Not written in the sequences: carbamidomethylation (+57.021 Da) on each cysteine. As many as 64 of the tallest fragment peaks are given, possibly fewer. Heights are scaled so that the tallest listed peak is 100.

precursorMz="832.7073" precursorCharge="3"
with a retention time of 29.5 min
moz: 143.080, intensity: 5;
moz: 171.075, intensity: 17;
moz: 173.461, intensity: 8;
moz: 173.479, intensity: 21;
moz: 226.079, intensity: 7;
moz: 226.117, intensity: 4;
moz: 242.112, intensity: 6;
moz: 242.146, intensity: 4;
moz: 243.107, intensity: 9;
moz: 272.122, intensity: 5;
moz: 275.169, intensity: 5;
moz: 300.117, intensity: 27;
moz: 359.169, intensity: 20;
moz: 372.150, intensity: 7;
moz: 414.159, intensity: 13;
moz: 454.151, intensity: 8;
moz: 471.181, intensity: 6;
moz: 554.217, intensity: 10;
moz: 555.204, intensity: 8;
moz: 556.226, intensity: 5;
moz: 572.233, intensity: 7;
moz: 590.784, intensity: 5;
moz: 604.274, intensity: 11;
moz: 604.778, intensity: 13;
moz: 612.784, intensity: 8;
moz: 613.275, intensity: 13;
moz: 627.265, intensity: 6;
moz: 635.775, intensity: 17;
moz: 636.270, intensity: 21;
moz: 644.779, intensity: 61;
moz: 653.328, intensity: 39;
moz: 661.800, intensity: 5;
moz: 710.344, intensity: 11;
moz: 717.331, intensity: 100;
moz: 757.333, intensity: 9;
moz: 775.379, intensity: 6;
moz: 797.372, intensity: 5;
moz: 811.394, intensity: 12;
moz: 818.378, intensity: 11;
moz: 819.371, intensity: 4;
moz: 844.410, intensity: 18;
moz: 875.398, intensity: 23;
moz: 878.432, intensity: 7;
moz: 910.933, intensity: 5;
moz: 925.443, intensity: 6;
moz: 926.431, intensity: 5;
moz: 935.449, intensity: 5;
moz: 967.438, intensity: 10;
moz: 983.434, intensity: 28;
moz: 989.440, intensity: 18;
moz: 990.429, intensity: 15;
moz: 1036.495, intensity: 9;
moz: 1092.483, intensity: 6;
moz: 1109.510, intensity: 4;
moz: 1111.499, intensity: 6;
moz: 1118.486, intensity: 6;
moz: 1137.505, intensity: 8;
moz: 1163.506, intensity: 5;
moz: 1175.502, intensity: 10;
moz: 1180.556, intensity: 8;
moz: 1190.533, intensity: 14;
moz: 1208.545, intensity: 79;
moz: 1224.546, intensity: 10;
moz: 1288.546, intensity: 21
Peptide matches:
- GDTGP[Oxidation]AGPKGEPGAP[Oxidation]GENGTP[Oxidation]GAM[Oxidation]GPR | very weak
- GDTGP[Oxidation]AGPKGEPGAP[Oxidation]GENGTP[Oxidation]GAMGP[Oxidation]R | very weak
The doubt is over which residue is modified.
Neutral mass: 2495.100 Da
Annotated peaks, assuming the first: y(7) at 717.331; b(14) at 1208.545; y(13)²⁺ at 644.779; y(7)-CH4SO at 653.328; b(11) at 983.434; int. P[Oxidation]GE at 300.117; y(9) at 875.398; y(13) at 1288.546; y(13)-NH3²⁺ at 636.270; y(7)²⁺ at 359.169; y(10) at 989.440; y(13)-H2O²⁺ at 635.775; int. GP[Oxidation] at 171.075; b(14)-H2O at 1190.533; int. P[Oxidation]GEN at 414.159; b(14)²⁺ at 604.778; y(9)-CH4SO at 811.394; y(8) at 818.378; y(12) at 1175.502; b(7)-H2O at 554.217; y(13)-CH4SO at 1224.546; y(16)²⁺ at 757.333; b(13) at 1137.505; y(13)-CH4SO²⁺ at 612.784; a(14) at 1180.556; b(7) at 572.233; int. P[Oxidation]GENG at 471.181; int. GP[Oxidation]A at 242.112; y(11) at 1118.486; y(12)-CH4SO at 1111.499; y(10)-CH4SO at 925.443; int. TGP[Oxidation] at 272.122; int. GP[Oxidation]-CO at 143.080; b(9) at 797.372; int. AGP at 226.117; a(13) at 1109.510

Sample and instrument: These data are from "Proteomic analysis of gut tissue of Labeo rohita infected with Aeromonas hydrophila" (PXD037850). The sample was sourced from Labeo rohita. Proteomic comparison of intestine tissue of Labeo rohita (rohu) infected with Aeromonas hydrophila versus PBS-injected controls, sampled 48 hours after challenge. Label-free discovery proteomics on four pooled samples per group, with targeted SRM validation. Conditions of this sample: material: intestine tissue; treatment: vehicle (PBS injection); time: 48 hours post infection. Protease for the digest: trypsin. Spectra were recorded on Orbitrap Fusion using HCD fragmentation.